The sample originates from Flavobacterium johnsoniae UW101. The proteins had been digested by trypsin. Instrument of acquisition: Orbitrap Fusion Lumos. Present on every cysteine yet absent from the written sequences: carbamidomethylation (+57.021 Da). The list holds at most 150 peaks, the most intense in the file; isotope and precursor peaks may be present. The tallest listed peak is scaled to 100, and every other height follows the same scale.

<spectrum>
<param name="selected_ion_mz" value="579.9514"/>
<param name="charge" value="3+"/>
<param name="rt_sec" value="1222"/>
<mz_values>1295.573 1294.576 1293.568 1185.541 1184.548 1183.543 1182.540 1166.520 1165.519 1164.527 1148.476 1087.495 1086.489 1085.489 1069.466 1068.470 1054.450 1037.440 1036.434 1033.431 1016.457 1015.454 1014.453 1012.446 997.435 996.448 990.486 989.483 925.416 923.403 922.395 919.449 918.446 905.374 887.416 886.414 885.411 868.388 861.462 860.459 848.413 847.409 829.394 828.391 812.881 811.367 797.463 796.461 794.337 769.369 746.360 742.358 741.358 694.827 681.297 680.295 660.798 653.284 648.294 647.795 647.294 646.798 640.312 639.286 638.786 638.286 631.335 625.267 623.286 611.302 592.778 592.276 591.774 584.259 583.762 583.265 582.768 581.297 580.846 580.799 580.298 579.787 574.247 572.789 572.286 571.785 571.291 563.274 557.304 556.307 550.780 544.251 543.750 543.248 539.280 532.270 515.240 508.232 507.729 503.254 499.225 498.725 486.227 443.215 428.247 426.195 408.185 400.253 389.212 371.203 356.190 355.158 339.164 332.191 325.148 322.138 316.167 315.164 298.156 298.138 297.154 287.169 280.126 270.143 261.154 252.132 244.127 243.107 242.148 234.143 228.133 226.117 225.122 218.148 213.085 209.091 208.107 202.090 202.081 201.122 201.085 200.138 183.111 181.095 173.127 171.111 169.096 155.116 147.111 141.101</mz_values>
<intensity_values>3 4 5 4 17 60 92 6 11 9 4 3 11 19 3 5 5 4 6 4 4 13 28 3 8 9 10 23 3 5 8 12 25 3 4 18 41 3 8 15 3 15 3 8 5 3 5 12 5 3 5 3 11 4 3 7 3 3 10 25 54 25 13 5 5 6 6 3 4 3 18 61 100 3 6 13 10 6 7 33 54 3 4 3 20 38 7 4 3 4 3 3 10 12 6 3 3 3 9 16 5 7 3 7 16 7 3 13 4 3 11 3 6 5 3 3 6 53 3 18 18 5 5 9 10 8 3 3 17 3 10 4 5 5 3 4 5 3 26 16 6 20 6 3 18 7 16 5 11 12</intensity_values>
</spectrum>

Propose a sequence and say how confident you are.
LSNLQPAEGSTHNQNK
How sure: almost certain
Next best: n/a

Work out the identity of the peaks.
y11^2 = 591.774; y11 = 1182.540; y11^2+i = 592.276; y11+i = 1183.543; y12-NH3^2 = 647.294; b3 = 315.164; y8 = 885.411; y9 = 1014.453; internal-SN = 202.081; y12-H2O^2 = 646.798; y12-NH3^2+i = 647.795; internal-NL-CO = 200.138; y10 = 1085.489; b3-H2O = 297.154; y11^2+2i = 592.778; b3-NH3 = 298.138; a2 = 173.127; y8+i = 886.414; internal-LQ = 242.148; y11+2i = 1184.548; internal-PA = 169.096; y4 = 503.254; b4 = 428.247; b2 = 201.122; y5 = 640.312; a4 = 400.253; y9+i = 1015.454; y11-NH3^2 = 583.265; y10^2 = 543.248; internal-PA-CO = 141.101; y1 = 147.111; y11-NH3 = 1165.519; y6 = 741.358; y10+i = 1086.489; internal-NLQ = 356.190; y2 = 261.154; internal-NL = 228.133; y10^2+i = 543.750; y11-H2O^2 = 582.768; y12-NH3^2+2i = 648.294; y9^2 = 507.729; y9-H2O = 996.448; y11-H2O = 1164.527; y7 = 828.391; y4^2 = 252.132; y9-NH3 = 997.435; internal-QPAE = 426.195; y9-H2O^2 = 498.725; y11-NH3^2+i = 583.762; b2-H2O = 183.111; y11-NH3+i = 1166.520; b3+i = 316.167; internal-AE = 201.085; b5-NH3 = 539.280; y10-NH3 = 1068.470; y9-H2O^2+i = 499.225; y12-NH3 = 1293.568; y15^2 = 812.881; a3 = 287.169; internal-QP = 226.117; b5 = 556.307; y8+2i = 887.416; y3 = 389.212; y9+2i = 1016.457; y12-NH3+i = 1294.576; y5-NH3 = 623.286; y4-NH3 = 486.227; y10-NH3+i = 1069.466; y7-NH3 = 811.367; y6+i = 742.358; y8-NH3 = 868.388; y10+2i = 1087.495; b3-H2O+i = 298.156; internal-PAEG = 355.158; y2-NH3 = 244.127; y9^2+i = 508.232; internal-NQ = 243.107; y11-NH3^2+2i = 584.259; y7+i = 829.394; y10^2+2i = 544.251; y14^2 = 769.369; y3-H2O = 371.203; y12-NH3+2i = 1295.573